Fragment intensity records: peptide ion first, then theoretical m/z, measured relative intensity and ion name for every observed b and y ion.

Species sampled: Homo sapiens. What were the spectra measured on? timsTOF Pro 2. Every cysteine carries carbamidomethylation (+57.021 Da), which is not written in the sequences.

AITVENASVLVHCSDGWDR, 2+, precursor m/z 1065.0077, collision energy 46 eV
```
514.287|959 b5
533.247|679 y4
628.330|999 b6
699.367|260 b7
885.468|220 b9
895.336|819 y7
1032.395|240 y8
1131.464|420 y9
1343.616|460 y11
1430.648|959 y12
1501.685|220 y13
```

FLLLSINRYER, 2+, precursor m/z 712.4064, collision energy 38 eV
```
261.160|492 b2
304.162|968 y2
374.244|323 b3
487.328|999 b4
737.369|154 y5
937.485|323 y7
1050.569|323 y8
1163.653|154 y9
1249.694|400 b10
```

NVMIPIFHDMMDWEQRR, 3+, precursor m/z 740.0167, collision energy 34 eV
```
214.119|714 b2
345.159|999 b3
387.704|700 y5^2
458.243|895 b4
459.279|661 y3
555.296|675 b5
576.258|532 y8^2
633.771|519 y9^2
702.301|610 y10^2
774.401|532 y5
775.835|156 y11^2
832.377|700 y12^2
880.903|726 y13^2
889.427|285 y6
937.445|415 y14^2
1002.966|597 y15^2
1151.508|493 y8
```

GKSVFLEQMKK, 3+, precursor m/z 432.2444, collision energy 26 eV
```
275.208|129 y2
406.248|470 y3
462.255|999 y7^2
519.293|259 b5
534.307|400 y4
632.377|435 b6
663.349|317 y5
923.502|705 y7
```

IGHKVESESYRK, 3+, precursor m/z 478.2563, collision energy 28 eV
```
376.208|454 b7^2
499.251|311 y8^2
535.335|130 b5
553.309|999 y4
563.299|986 y9^2
682.352|130 y5
751.410|169 b7
769.384|545 y6
```

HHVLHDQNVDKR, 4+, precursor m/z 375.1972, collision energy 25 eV
```
303.214|549 y2
370.185|999 b6^2
418.241|198 y3
434.215|405 b7^2
517.309|117 y4
739.363|450 b6
867.422|117 b7
874.438|234 y7
```